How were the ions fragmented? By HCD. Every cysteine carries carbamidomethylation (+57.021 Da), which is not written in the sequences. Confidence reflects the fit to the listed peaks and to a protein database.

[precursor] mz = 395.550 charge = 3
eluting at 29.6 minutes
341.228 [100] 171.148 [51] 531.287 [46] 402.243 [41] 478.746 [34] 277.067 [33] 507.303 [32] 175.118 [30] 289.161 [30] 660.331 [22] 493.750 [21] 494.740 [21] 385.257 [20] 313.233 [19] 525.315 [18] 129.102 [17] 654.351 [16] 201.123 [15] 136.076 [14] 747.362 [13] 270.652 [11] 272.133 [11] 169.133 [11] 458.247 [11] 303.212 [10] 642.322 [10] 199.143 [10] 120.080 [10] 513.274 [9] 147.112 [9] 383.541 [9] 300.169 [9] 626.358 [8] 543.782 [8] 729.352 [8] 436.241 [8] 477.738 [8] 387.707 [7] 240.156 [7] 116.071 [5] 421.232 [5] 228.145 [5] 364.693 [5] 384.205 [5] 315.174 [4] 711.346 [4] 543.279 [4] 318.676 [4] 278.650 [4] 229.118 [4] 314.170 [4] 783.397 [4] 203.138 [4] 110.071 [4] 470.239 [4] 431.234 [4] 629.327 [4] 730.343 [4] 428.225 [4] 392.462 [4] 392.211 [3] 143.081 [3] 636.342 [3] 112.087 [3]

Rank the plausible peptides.
RALPSEELNR
How sure: 0.99

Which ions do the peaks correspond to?
b3+ (341.228), y4+ (531.287), y3+ (402.243), b5-H2O+ (507.303), y1+ (175.118), y2+ (289.161), y5+ (660.331), a3+ (313.233), b5+ (525.315), b6+ (654.351), y6+ (747.362), y2-NH3+ (272.133), y5-H2O+ (642.322), y4-H2O+ (513.274), a6+ (626.358), y6-H2O+ (729.352), b2+ (228.145), b6-H2O++ (318.676), b7+ (783.397), b6-H2O+ (636.342), immonium R-NH3 (112.087)

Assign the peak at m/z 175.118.
It is y1+ at m/z 175.118: the last residue (R), charge 1+.

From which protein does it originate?
Eukaryotic translation initiation factor 4 gamma 1 (EIF4G1, Q04637), residues 1436 to 1445.

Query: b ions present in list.
b2, b3, b5, b6 and b7.